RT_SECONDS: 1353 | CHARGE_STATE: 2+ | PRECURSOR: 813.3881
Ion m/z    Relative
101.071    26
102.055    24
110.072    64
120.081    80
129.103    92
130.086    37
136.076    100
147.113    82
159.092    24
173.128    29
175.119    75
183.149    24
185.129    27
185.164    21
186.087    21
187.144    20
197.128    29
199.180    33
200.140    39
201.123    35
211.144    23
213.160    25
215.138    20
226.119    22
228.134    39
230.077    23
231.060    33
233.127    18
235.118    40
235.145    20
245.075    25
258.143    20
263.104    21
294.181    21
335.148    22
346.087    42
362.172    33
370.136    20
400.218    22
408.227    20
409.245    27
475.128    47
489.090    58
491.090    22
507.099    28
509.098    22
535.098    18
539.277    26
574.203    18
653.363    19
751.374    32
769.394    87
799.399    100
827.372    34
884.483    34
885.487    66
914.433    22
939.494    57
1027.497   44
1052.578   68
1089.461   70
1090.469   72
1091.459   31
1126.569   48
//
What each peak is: y_1 +K = 147.113, y_3 +YV = 409.245, y_5 +LM = 653.363, y_8 +SAQ = 939.494, y_9 +L = 1052.578, b_2 +DD = 231.060, b_3 +D = 346.087, b_4 +E = 475.128, b_5 +V = 574.203, y_1-H2O = 129.103, y_1-NH3 = 130.086, int LSAQ = 400.218, Imm-Q = 101.071, Imm-E = 102.055, Imm-Y = 136.076
Proposed peptide: DDDEVLSAQLMYVK
Confidence in the match: 99%
Mods: none | Molecular formula: C70H112N16O26S | Theoretical neutral mass: 1624.7654 Da | Precursor mass error: -2.3 ppm | Protein's organism: Vibrio cholerae

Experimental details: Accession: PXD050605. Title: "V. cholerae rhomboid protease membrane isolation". The sample was obtained from Vibrio cholerae O1 biovar El Tor str. N16961. Proteolysis: trypsin. The measurements were made on Orbitrap Fusion Lumos.